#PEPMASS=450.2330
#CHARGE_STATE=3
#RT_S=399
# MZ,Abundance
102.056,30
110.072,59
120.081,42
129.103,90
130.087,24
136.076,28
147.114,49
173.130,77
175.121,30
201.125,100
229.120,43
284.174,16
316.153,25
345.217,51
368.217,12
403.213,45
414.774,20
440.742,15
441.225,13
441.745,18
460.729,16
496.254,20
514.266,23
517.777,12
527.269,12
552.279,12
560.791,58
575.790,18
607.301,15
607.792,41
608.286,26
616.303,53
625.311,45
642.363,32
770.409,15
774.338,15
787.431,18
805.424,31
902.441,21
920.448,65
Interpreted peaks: imm(E) (102.056) | imm(H) (110.072) | y1-H2O (129.103) | y1-NH3 (130.087) | imm(Y) (136.076) | y1 (147.114) | a2 (201.125) | b2 (229.120) | y2 (284.174) | b3 (316.153) | y6++ (403.213) | y7++ (460.729) | y4-H2O (496.254) | y4 (514.266) | y9-NH3++ (552.279) | y9++ (560.791) | y10-H2O++ (616.303) | y10++ (625.311) | y5 (642.363) | y6 (805.424) | y7-H2O (902.441) | y7 (920.448)
Match: VESIDYKETHK
Match probability: 0.99
Calculated mass: 1347.6670 Da | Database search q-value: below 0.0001 | Protein match: Small ribosomal subunit protein bS18 (rpsR, A0A8S0W1R9) | Residues: 21-31 | Taxon: Acididesulfobacillus acetoxydans | Precursor neutral mass: 1347.677 Da

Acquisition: Sample organism: Acididesulfobacillus acetoxydans. Experimental condition: strain: DSM 29876; material: cells; medium: anoxic basal medium with glycerol and yeast extract; time: mid-exponential phase; treatment: nitrate as electron acceptor (20 mM nitrate). Protease used: trypsin. Which instrument and fragmentation? Orbitrap Exploris 480 and HCD.